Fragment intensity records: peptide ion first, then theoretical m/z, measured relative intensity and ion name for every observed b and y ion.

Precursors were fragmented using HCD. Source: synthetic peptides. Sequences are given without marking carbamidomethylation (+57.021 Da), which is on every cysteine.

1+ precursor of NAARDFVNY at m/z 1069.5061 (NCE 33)
182.081	52	y1+
186.087	320	b2+
257.124	288	b3+
296.124	137	y2+
413.226	622	b4+
528.253	999	b5+
675.321	220	b6+
774.389	324	b7+
813.389	109	y6+
884.426	145	y7+
888.432	637	b8+
955.463	89	y8+

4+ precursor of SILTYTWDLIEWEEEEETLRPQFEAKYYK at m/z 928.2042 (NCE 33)
147.113	131	y1+
201.123	999	b2+
237.123	239	y3++
310.176	200	y2+
314.207	284	b3+
415.255	186	b4+
473.239	353	y3+
515.280	41	y12+++
578.318	44	b5+
601.334	122	y4+
665.351	133	y10++
672.372	108	y5+
679.366	57	b6+
721.893	79	y11++
772.417	163	y12++
792.378	42	y18+++
801.414	36	y6+
836.938	175	y13++
865.445	68	b7+
901.460	300	y14++
948.483	45	y7+
965.981	215	y15++
980.472	103	b8+
1030.502	299	y16++
1076.541	77	y8+
1093.556	57	b9+
1095.023	343	y17++
1173.594	160	y9+
1188.063	462	y18++
1188.568	690	b28+++
1252.584	419	y19++
1309.126	185	y20++
1329.695	57	y10+
1365.668	74	y21++
1423.182	103	y22++
1566.745	50	y24++

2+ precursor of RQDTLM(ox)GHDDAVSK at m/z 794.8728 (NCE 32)
234.145	363	y2+
333.213	81	y3+
400.194	215	b3+
404.250	159	y4+
519.277	165	y5+
535.738	81	b9++
593.251	596	b10++
614.326	84	b5+
628.770	999	b11++
634.304	68	y6+
678.304	235	b12++
721.820	224	b13++
1070.468	90	b9+
1185.495	166	b10+
1355.601	61	b12+

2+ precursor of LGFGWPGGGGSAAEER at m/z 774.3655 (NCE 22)
175.119	5	y1+
304.162	18	y2+
318.181	5	b3+
375.203	33	b4+
433.204	4	y3+
494.228	89	y11++
504.241	6	y4+
561.282	392	b5+
587.268	51	y12++
615.779	21	y13++
658.335	21	b6+
689.313	56	y14++
715.356	6	b7+
717.823	21	y15++
719.332	12	y7+
776.353	16	y8+
833.375	25	y9+
890.396	54	y10+
987.449	999	y11+
1044.490	4	b12+
1173.528	13	y12+
1230.550	24	y13+
1244.569	6	b14+

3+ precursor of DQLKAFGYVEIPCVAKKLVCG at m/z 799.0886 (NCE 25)
236.070	246	y2+
244.093	240	b2+
335.138	72	y3+
357.177	145	b3+
462.235	67	b8++
485.272	58	b4+
511.769	86	b9++
556.309	123	b5+
566.304	999	y10++
576.290	440	b10++
622.846	242	y11++
632.832	109	b11++
703.377	117	b6+
760.399	167	b7+
775.449	80	y7+
846.944	171	y15++
920.478	171	y16++
923.462	130	b8+
955.997	208	y17++
1020.044	136	y18++
1022.531	99	b9+
1031.064	107	b18++
1034.549	68	y9+
1076.587	90	y19++
1080.598	218	b19++
1131.601	575	y10+
1151.573	349	b10+
1264.657	191	b11+

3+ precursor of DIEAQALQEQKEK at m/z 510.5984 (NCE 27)
147.113	26	y1+
229.118	131	b2+
276.155	22	y2+
358.161	31	b3+
395.209	9	y6++
404.250	14	y3+
429.198	4	b4+
451.751	19	y7++
487.269	45	y8++
532.309	20	y4+
551.299	76	y9++
586.817	278	y10++
628.294	3	b6+
651.338	999	y11++
661.352	36	y5+
789.410	63	y6+
902.494	54	y7+
973.531	61	y8+
1101.590	7	y9+

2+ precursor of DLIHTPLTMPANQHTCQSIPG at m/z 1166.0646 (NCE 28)
173.092	59	y2+
229.118	40	b2+
479.261	225	b4+
580.309	649	b5+
790.446	86	b7+
835.920	50	b15++
899.404	51	y8+
915.935	87	b16++
979.964	191	b17++
995.467	70	y18++
1022.534	169	b9+
1023.480	431	b18++
1052.009	47	y19++
1080.022	999	b19++
1108.551	60	y20++
1128.549	35	b20++
1309.595	95	y12+

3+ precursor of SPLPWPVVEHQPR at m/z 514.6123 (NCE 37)
175.119	99	y1+
185.092	432	b2+
269.148	23	y4++
272.172	124	y2+
298.176	79	b3+
383.204	114	y6++
400.230	88	y3+
432.738	35	y7++
481.264	441	y8++
537.289	218	y4+
574.304	77	y9++
666.332	195	y5+
765.400	322	y6+
864.469	130	y7+
961.521	999	y8+
1147.601	55	y9+